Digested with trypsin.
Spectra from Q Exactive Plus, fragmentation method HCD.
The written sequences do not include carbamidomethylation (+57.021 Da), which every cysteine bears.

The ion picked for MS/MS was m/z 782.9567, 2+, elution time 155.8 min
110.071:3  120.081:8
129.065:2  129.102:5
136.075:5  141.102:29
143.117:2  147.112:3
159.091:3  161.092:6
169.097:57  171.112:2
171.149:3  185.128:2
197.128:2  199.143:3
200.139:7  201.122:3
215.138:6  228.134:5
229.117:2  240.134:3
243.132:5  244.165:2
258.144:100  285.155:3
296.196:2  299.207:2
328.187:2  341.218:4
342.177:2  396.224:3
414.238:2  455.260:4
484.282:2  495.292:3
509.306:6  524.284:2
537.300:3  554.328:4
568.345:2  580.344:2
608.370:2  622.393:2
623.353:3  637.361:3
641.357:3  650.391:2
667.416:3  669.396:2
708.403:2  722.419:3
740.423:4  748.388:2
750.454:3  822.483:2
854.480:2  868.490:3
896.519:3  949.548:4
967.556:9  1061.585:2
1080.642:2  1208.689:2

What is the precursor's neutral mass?
Take the m/z, subtract 1.00728, multiply what remains by 2, and you get 1563.899 Da.

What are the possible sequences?
VGGINLLTAGALAGVPAA (very high, 99%)

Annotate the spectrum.
129.065,internal AG
129.102,a2
141.102,internal PA-CO
143.117,internal GI-CO
161.092,y2
169.097,internal PA
171.112,internal GI
185.128,internal AL
197.128,internal VP
200.139,internal IN-CO
215.138,internal LT
228.134,internal IN
240.134,y3-H2O
258.144,y3
285.155,internal GIN
341.218,internal INL
342.177,internal GGIN
414.238,y5
537.300,b6-NH3
554.328,b6
650.391,b7-NH3
667.416,b7
669.396,y8
750.454,b8-H2O
822.483,b9-NH3
896.519,b10
949.548,b11-H2O
967.556,b11
1080.642,b12
1208.689,b14

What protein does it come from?
Electrogenic aspartate/glutamate antiporter SLC25A12, mitochondrial (Slc25a12, Q8BH59), residues 516 to 533.